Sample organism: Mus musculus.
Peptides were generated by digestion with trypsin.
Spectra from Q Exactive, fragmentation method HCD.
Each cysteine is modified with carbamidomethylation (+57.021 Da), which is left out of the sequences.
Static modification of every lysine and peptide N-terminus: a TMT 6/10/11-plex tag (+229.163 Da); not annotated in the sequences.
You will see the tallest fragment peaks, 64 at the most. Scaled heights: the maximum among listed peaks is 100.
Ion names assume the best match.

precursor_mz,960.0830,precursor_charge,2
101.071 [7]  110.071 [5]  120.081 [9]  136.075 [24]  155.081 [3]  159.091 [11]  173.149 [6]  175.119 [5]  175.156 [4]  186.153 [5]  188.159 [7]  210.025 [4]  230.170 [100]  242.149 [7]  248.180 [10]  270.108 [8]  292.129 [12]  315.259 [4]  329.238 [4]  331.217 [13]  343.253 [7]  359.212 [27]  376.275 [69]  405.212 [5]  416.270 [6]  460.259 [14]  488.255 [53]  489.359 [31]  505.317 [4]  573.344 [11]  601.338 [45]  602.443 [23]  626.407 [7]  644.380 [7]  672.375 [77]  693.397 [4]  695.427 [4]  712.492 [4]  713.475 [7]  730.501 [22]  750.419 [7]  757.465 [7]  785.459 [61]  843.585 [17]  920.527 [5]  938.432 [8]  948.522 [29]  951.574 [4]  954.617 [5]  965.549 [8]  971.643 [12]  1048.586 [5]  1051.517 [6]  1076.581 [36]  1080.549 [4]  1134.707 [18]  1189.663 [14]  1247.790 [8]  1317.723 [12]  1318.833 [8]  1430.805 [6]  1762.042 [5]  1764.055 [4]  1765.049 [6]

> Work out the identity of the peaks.
y1+ (376.28), y2+ (489.36), y3+ (602.44), y4+ (730.50), y5+ (843.59), y6+ (971.64), y7+ (1134.71), y8+ (1247.79), y9+ (1318.83), b1+ (359.21), b2+ (488.26), b3+ (601.34), b4+ (672.38), b5+ (785.46), b6+ (948.52), b7+ (1076.58), b8+ (1189.66), b9+ (1317.72), b10+ (1430.81), y4-H2O+ (712.49), y4-NH3+ (713.48), y6-NH3+ (954.62), a1+ (331.22), a2+ (460.26), a3+ (573.34), a4+ (644.38), a5+ (757.47), a6+ (920.53), a7+ (1048.59), precursor-NH3++ (951.57), internal-QI (242.15), internal-YQ (292.13), internal-LYQ (405.21), immonium Q (101.07), immonium Y (136.08), intact tag (230.17)

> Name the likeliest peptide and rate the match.
  EELALYQIQLLK (firm, 99%)

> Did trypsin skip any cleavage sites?
It has none.